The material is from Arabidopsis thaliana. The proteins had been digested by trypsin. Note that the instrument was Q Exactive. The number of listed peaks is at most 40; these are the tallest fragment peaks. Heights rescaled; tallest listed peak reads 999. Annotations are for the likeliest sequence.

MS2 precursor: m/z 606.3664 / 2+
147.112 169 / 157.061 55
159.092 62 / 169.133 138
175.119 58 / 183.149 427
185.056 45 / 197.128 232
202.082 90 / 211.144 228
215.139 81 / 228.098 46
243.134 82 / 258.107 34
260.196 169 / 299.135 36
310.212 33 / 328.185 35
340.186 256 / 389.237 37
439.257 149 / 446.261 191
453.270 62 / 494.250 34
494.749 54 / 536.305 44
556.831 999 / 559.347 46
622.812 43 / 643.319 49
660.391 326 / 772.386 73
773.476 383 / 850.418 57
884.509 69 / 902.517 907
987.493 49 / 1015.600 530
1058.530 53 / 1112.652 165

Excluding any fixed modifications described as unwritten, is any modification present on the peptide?
Nope.

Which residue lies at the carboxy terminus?
K, that is, lysine.

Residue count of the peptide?
A total of 11 residues.

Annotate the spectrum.
y10^2+ at 556.831; y8 at 902.517; y9 at 1015.600; internal PI-CO at 183.149; y7 at 773.476; y6 at 660.391; internal PIE at 340.186; b2 at 197.128; internal PI at 211.144; y4 at 446.261; y1 at 147.112; y2 at 260.196; y10 at 1112.652; b4 at 439.257; a2 at 169.133; internal IE at 243.134; internal IT at 215.139; y8-H2O at 884.509; internal PIEI at 453.270; y5 at 559.347; y3 at 389.237; b3 at 310.212

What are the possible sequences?
VPIEITIGELK
Confidence: 0.99